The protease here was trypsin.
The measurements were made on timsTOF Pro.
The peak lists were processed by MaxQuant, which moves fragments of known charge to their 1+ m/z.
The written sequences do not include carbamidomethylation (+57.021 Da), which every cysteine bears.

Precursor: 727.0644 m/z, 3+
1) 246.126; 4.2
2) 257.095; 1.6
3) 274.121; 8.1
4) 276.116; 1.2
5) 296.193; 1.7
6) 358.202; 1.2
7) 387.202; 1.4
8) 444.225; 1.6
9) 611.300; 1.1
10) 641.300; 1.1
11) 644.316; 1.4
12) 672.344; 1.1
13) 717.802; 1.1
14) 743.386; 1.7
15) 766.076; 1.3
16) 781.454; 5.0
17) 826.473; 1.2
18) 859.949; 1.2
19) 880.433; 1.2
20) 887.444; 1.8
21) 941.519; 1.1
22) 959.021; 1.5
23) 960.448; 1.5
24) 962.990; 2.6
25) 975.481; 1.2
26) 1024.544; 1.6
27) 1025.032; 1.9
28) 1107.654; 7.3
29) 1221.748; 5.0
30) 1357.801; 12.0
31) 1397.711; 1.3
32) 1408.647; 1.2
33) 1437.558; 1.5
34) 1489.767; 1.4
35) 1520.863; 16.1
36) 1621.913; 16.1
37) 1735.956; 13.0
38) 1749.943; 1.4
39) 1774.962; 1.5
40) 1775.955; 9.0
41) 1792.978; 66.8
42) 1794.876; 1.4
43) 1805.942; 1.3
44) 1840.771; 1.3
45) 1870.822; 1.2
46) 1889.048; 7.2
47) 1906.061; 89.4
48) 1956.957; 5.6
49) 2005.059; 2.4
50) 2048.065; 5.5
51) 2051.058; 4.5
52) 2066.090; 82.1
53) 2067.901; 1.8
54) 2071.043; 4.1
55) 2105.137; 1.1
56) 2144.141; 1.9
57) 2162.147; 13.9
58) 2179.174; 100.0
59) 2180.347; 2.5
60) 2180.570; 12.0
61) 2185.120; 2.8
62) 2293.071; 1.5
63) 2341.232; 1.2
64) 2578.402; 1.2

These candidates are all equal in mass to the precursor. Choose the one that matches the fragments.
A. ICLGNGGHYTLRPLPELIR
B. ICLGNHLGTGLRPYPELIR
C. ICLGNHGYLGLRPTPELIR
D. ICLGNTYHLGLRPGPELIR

D - ICLGNTYHLGLRPGPELIR. Matching b and y ions: 9 for A, 9 for B, 9 for C and 13 for D.

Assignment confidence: almost certain
Annotated peaks: a2 = 246.126 | b2 = 274.121 | b3 = 387.202 | b4 = 444.225 | b6-H2O = 641.300 | y7 = 781.454 | y18-H2O^2 = 1024.544 | y18-NH3^2 = 1025.032 | y10 = 1107.654 | y12 = 1357.801 | y13 = 1520.863 | y14 = 1621.913 | y15 = 1735.956 | y16-H2O = 1774.962 | y16-NH3 = 1775.955 | y16 = 1792.978 | y17-NH3 = 1889.048 | y17 = 1906.061 | b18 = 2005.059 | y18-H2O = 2048.065 | y18 = 2066.090 | p = 2179.174